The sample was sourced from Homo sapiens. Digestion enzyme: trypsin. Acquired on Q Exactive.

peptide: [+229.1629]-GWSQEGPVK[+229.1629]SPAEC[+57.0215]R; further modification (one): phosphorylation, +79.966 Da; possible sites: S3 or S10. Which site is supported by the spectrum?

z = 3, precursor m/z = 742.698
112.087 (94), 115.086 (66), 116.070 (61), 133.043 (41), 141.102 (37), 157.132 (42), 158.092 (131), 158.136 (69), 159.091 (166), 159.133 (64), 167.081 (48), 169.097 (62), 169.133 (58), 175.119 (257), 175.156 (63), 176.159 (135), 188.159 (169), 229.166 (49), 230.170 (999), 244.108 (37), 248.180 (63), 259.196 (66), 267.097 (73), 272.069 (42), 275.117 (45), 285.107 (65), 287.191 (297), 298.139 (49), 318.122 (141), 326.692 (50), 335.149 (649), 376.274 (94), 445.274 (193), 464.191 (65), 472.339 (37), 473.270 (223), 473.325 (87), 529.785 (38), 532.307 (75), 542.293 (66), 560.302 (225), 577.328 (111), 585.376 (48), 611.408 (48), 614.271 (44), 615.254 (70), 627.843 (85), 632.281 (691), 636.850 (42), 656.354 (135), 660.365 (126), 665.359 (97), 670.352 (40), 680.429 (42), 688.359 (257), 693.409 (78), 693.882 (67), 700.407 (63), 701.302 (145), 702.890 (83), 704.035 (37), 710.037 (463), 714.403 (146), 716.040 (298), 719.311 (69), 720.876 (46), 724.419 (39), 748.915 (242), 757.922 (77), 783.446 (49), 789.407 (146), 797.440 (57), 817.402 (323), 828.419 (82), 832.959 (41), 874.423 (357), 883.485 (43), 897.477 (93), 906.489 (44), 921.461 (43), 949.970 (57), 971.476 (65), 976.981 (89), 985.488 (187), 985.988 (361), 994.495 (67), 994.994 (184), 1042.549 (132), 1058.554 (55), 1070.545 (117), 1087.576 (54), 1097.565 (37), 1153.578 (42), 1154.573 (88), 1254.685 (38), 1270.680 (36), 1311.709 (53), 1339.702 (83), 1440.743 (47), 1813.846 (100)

Site: S10. Peptide: [+229.1629]-GWSQEGPVK[+229.1629]S[+79.9663]PAEC[+57.0215]R. Supporting ion data: b4 at 688.359, b5 at 817.402 and b6 at 874.423. Fit: S10, not S3.

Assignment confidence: 99%
Peak assignments:
112.087 → immonium R-NH3
133.043 → immonium C(cam)
141.102 → internal PA-CO
158.092 → y1-NH3
159.091 → immonium W
169.097 → internal PA
175.119 → y1
230.170 → tag ion
259.196 → a1
287.191 → b1
298.139 → internal PAE
318.122 → y2-NH3
335.149 → y2
445.274 → a2
464.191 → y3
473.270 → b2
529.785 → y7-H3PO4++
532.307 → a3
542.293 → b3-H2O
560.302 → b3
611.408 → internal GPVK[+229.1629]
614.271 → y5-H2O
615.254 → y5-NH3
627.843 → y9-H3PO4++
632.281 → y5
656.354 → y10-H3PO4++
660.365 → a4
670.352 → b4-H2O
688.359 → b4
701.302 → y6-H3PO4
710.037 → p-H3PO4+++
714.403 → b9++
720.876 → y11-H3PO4++
748.915 → b10-H3PO4++
789.407 → a5
797.440 → b11-H3PO4++
817.402 → b5
828.419 → y13-H3PO4++
832.959 → b12-H3PO4++
874.423 → b6
897.477 → b13-H3PO4++
921.461 → y14-H3PO4++
971.476 → b7
1042.549 → a8
1058.554 → y7-H3PO4
1070.545 → b8
1254.685 → y9-H3PO4
1311.709 → y10-H3PO4
1440.743 → y11-H3PO4